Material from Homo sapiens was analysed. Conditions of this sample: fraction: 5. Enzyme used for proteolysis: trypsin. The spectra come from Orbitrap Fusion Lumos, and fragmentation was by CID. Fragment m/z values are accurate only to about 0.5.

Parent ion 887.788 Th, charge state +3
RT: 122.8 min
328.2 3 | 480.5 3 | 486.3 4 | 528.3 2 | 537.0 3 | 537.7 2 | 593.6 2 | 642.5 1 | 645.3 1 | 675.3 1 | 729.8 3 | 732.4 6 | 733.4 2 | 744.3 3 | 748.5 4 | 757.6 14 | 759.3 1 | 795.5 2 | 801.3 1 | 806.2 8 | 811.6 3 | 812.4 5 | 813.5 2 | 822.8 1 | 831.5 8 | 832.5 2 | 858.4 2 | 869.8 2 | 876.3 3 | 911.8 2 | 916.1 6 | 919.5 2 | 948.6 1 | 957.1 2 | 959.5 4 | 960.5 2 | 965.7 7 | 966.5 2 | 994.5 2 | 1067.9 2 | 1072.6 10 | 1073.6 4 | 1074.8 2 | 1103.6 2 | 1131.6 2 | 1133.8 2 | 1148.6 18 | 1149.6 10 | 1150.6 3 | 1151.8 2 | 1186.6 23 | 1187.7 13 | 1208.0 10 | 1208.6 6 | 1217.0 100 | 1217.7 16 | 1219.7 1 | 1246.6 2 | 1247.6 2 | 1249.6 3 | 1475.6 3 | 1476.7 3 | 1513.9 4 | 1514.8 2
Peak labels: y5 528.3, y6 675.3, y7 732.4, y8 831.5, y9 994.5, y11 1148.6, y12 1249.6, y14 1475.6, b2 486.3, b5 812.4, b6 959.5, b7 1072.6, b8 1186.6, b11 1513.9, b11++ 757.6, b12++ 806.2, b14++ 916.1, b15++ 965.7, b20++ 1217.0, b11-H2O++ 748.5, b20-H2O++ 1208.0, y7 13C 733.4, y8 13C 832.5, b6 13C 960.5, b7 13C 1073.6, y11 13C 1149.6, b8 13C 1187.7, y14 13C 1476.7, b11 13C 1514.8
Best candidate: (tmt)-QQPTQFINPETPGYVGFANLPN
Chance of being right: 99%
Mods: a TMT 6/10/11-plex tag on the N-terminus; Chemical formula: C119[13C]4H182N29[15N]O36; Theoretical neutral mass: 2660.3438 Da; Intensity explained: 76%; Cleavages seen: 14 of 21; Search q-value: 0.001; Protein: Septin-2 (SEPTIN2, Q15019); Protein positions: 4-25; Species: Homo sapiens; Observed mass: 2660.342 Da; Specificity: one end was not made by the enzyme